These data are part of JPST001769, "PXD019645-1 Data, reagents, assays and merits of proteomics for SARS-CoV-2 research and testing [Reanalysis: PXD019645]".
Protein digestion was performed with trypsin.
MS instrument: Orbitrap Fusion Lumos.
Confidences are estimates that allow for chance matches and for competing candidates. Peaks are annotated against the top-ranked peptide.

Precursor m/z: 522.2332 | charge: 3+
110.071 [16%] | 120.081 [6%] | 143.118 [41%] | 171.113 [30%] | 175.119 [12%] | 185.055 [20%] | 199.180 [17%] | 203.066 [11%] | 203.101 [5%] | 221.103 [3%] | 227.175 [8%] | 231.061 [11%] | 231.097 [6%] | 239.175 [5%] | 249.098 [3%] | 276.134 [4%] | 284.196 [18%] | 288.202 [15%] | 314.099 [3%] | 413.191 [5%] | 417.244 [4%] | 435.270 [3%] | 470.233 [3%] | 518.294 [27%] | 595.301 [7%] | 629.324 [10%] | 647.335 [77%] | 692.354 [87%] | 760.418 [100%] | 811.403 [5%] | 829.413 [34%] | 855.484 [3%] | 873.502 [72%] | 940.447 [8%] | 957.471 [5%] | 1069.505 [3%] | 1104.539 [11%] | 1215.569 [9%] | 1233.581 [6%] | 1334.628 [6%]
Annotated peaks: imm(H) = 110.07; imm(F) = 120.08; y(1) = 175.12; a(2) = 203.07; b(2) = 231.06; y(2) = 288.20; b(3)-H2O = 314.10; internal-FQH = 413.19; y(3) = 435.27; y(4) = 595.30; y(5) = 692.35; y(6) = 829.41; y(7)-NH3 = 940.45; y(7) = 957.47; y(8) = 1104.54; y(9)-H2O = 1215.57; y(9) = 1233.58; y(10) = 1334.63
Call: DDTEFQHPC(+57.02)FLR
Confidence: very high
PTMs: carbamidomethylation on C9
Calculated mass: 1563.6776 Da
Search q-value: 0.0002
Precursor neutral mass: 1563.678 Da